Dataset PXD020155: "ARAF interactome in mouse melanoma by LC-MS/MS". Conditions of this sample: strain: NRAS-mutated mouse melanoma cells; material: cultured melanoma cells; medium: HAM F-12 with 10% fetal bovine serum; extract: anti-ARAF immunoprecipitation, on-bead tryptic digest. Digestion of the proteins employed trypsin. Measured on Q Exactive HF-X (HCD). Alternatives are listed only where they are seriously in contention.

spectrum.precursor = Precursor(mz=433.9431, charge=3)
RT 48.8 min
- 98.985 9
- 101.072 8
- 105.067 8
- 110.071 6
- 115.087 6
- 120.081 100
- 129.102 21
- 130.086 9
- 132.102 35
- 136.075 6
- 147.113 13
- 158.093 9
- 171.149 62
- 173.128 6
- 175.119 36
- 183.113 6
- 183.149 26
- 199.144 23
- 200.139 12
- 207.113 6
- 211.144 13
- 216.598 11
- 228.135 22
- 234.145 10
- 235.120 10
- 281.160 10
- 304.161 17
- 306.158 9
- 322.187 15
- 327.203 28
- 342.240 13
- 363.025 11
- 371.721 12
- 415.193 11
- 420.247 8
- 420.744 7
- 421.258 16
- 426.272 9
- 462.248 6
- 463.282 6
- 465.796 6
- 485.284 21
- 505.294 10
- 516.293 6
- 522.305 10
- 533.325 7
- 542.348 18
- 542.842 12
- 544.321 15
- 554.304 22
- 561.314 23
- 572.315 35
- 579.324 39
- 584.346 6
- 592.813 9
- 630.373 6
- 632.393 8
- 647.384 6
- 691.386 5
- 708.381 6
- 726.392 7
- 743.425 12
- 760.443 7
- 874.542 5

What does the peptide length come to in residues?
Residues: 12.

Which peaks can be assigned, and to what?
Imm-Q: 101.072
Imm-H: 110.071
y(1): 132.102
a(2): 171.149
b(2): 199.144
b(3): 327.203
y(3): 342.240
b(4): 426.272
y(6): 647.384

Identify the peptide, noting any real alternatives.
VVQVVKPHAPLI
Est. probability: 99%
Also possible: nothing close

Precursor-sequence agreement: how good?
The calculated m/z comes out at 433.9431, for an error of 0.0 ppm.

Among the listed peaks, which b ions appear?
b2, b3 and b4.